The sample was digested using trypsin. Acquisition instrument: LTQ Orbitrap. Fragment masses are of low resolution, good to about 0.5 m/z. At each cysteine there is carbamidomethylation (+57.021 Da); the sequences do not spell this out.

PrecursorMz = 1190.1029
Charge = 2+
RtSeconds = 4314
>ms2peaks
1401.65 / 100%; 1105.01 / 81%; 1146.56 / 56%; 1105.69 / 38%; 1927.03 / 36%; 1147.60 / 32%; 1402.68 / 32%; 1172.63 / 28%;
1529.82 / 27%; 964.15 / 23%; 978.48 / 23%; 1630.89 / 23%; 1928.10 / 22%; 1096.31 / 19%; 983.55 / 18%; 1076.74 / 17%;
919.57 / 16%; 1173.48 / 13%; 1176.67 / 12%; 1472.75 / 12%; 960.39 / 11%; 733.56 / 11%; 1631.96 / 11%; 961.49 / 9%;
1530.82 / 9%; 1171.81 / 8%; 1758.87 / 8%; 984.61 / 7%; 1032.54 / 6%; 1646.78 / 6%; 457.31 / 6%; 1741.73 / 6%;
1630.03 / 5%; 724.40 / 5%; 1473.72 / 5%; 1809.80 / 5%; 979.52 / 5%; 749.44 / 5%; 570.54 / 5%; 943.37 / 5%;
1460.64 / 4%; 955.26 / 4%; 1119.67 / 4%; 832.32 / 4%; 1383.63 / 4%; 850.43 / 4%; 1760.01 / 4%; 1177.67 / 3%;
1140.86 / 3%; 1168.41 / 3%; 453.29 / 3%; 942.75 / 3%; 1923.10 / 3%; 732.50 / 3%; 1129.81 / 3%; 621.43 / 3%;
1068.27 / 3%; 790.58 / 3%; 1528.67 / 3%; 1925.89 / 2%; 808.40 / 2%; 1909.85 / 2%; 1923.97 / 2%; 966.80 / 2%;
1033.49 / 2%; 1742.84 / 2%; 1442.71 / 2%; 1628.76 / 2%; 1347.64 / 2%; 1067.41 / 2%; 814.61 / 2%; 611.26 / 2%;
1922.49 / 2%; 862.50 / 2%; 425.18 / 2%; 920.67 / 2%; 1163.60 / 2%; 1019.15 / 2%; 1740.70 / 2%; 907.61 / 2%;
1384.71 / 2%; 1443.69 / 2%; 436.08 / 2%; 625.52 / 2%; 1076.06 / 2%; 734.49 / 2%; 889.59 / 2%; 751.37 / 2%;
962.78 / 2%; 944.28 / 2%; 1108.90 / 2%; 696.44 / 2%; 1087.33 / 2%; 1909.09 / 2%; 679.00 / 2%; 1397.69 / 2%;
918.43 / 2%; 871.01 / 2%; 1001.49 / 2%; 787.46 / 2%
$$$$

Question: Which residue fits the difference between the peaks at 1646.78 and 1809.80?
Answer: Here the gap is 163.02, a match for tyrosine (Y) with its residue mass of 163.06.

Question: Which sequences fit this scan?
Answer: VAGPQPAQTGAPQGSLGEYLFER[+6.0201]
Confidence in the match: 0.99

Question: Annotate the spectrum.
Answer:
y12	1401.65
y21 2+	1105.01
y18	1927.03
y12 isotope	1402.68
y14	1529.82
y18 2+	964.15
b11	978.48
y15	1630.89
y18 isotope	1928.10
y21-H2O 2+	1096.31
y20 2+	1076.74
y7	919.57
y10	1176.67
y13	1472.75
b11-H2O	960.39
y5	733.56
y15 isotope	1631.96
y14 isotope	1530.82
y16	1758.87
y8	1032.54
b18	1646.78
y3	457.31
y13 isotope	1473.72
b19	1809.80
b11 isotope	979.52
b8	749.44
y4	570.54
b16	1460.64
y9	1119.67
y12-H2O	1383.63
b9	850.43
y16 isotope	1760.01
y10 isotope	1177.67
y22 2+	1140.86
b5	453.29
b20	1923.10
b8-NH3	732.50
b7	621.43
b20 isotope	1923.97
y8 isotope	1033.49
b16-H2O	1442.71
b18-H2O	1628.76
b15	1347.64
y6	862.50
a5	425.18
y7 isotope	920.67
y5 isotope	734.49

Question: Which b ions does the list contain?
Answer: b5, b7, b8, b9, b11, b15, b16, b18, b19 and b20.

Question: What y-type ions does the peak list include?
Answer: y3, y4, y5, y6, y7, y8, y9, y10, y12, y13, y14, y15, y16, y18, y20, y21 and y22.

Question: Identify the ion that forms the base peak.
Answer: m/z 1401.65 is labelled y12, which refers to the last 12 residues (PQGSLGEYLFER), charge 1+.